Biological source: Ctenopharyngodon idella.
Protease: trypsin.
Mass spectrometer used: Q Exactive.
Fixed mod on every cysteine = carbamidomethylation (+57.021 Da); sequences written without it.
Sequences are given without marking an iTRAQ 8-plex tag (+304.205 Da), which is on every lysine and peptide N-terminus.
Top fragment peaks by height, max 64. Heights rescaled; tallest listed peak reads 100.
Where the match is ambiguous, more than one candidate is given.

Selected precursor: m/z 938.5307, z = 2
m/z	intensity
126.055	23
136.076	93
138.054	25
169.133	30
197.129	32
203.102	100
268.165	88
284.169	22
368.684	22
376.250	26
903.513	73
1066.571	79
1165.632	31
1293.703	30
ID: AATLNQYVQPVALPS
Confidence: highly likely
PTMs: only the fixed ones; Error: +3.2 ppm; Share of listed intensity explained: 86%; Backbone bonds with an ion: 6 of 14; Peptide ends: one end was not made by the enzyme; Order not fixed by the main ion series: A2-Q6, P10-L13, P14-S15
Annotated peaks:
126.055	23	?
136.076	93	imm. Y
138.054	25	?
169.133	30	internal PV-CO
197.129	32	internal PV
203.102	100	y2
268.165	88	internal PVA
284.169	22	?
368.684	22	?
376.250	26	b1
903.513	73	b6
1066.571	79	b7
1165.632	31	b8
1293.703	30	b9